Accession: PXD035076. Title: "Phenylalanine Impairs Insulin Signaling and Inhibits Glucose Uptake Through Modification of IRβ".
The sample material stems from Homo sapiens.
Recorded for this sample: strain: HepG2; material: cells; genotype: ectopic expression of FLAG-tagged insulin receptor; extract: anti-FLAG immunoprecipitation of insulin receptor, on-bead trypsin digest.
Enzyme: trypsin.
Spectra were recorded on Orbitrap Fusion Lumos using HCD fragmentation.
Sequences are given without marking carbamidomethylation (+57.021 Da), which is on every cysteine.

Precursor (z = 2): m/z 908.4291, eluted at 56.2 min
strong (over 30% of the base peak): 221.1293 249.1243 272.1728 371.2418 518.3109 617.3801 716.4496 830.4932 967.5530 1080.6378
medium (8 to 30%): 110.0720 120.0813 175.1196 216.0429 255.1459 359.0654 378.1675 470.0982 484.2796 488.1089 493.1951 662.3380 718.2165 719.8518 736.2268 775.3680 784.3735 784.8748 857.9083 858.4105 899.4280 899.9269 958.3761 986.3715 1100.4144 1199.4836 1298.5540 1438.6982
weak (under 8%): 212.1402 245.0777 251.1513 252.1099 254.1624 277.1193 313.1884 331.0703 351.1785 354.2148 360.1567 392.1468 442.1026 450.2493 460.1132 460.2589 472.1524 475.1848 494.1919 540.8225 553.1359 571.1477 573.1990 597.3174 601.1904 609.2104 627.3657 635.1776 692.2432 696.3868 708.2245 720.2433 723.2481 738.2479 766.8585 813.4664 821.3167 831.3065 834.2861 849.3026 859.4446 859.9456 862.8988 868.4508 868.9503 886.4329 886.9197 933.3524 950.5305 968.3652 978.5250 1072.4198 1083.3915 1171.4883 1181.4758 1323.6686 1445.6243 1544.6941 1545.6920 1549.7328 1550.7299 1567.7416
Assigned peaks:
175.1196: y1+ +R
272.1728: y2+ +P
371.2418: y3+ +V
518.3109: y4+ +F
617.3801: y5+ +V
716.4496: y6+ +V
830.4932: y7+ +N
967.5530: y8+ +H
484.2796: y8++
1080.6378: y9+ +L
540.8225: y9++
1323.6686: y10+ +Y[+79.9663]
662.3380: y10++
1438.6982: y11+ +D
719.8518: y11++
1567.7416: y12+ +E
784.3735: y12++
857.9083: y13++ +F
249.1243: b2+ +TF
378.1675: b3+ +E
493.1951: b4+ +D
736.2268: b5+ +Y[+79.9663]
986.3715: b7+ +LH
1100.4144: b8+ +N
1199.4836: b9+ +V
1298.5540: b10+ +V
1445.6243: b11+ +F
1544.6941: b12+ +V
254.1624: y2-H2O+
255.1459: y2-NH3+
354.2148: y3-NH3+
813.4664: y7-NH3+
950.5305: y8-NH3+
1549.7328: y12-H2O+
775.3680: y12-H2O++
360.1567: b3-H2O+
475.1848: b4-H2O+
718.2165: b5-H2O+
831.3065: b6-H2O+
968.3652: b7-H2O+
1083.3915: b8-NH3+
1181.4758: b9-H2O+
221.1293: a2+
958.3761: a7+
1072.4198: a8+
1171.4883: a9+
859.4446: precursor-H3PO4++
899.4280: precursor-H2O++
899.9269: precursor-NH3++
245.0777: int(ED)
251.1513: int(LH)
252.1099: int(HN)
277.1193: int(FE)
313.1884: int(NVV)
331.0703: int(DY[+79.9663]-CO)
351.1785: int(HNV)
359.0654: int(DY[+79.9663])
392.1468: int(FED)
450.2493: int(HNVV)
460.2589: int(NVVF)
470.0982: int(EDY[+79.9663]-H2O)
472.1524: int(DY[+79.9663]L)
488.1089: int(EDY[+79.9663])
601.1904: int(EDY[+79.9663]L)
609.2104: int(DY[+79.9663]LH)
635.1776: int(FEDY[+79.9663])
110.0720: H immonium
120.0813: F immonium
216.0429: Y(ph) immonium
784.8748: y12++ iso1
858.4105: y13++ iso1
859.9456: precursor-H3PO4++ iso1
1545.6920: b12+ iso1
1550.7299: y12-H2O+ iso1
Top candidate: TFEDY[+79.9663]LHNVVFVPR 99%
PTMs: phosphorylation on Y5; Mass error: +2.4 ppm; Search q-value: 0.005; Protein: Insulin receptor (INSR, P06213); Protein positions: 731-744; Taxon: Homo sapiens; Precursor neutral mass: 1814.844 Da